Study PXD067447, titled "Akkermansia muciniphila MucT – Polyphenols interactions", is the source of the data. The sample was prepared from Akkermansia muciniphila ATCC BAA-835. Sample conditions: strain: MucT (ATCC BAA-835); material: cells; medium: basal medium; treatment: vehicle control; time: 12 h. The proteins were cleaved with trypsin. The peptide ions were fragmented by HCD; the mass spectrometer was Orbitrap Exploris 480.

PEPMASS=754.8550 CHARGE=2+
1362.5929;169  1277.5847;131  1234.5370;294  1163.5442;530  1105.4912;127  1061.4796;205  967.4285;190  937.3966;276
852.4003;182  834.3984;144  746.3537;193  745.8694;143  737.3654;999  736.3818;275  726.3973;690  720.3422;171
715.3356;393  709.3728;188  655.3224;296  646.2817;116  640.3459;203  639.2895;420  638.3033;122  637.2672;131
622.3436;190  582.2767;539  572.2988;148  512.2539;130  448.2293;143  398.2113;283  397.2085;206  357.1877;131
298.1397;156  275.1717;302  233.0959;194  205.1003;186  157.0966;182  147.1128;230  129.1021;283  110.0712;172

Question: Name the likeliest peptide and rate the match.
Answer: YAGRPSMACPAEGAK
Confidence in the match: near certain, 99%

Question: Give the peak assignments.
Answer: y(1)-18 = 129.1021; y(1) = 147.1128; y(3) = 275.1717; internal-PAE = 298.1397; b(4) = 448.2293; y(6) = 572.2988; b(13)-18(2+) = 637.2672; b(13)(2+) = 646.2817; y(8) = 746.3537; b(8) = 834.3984; b(9) = 937.3966; y(11) = 1061.4796; b(11) = 1105.4912; b(12) = 1234.5370; b(14) = 1362.5929

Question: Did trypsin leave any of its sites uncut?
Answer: The peptide contains none.

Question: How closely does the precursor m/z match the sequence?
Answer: theoretical_mz=754.8529; error=+2.8 ppm.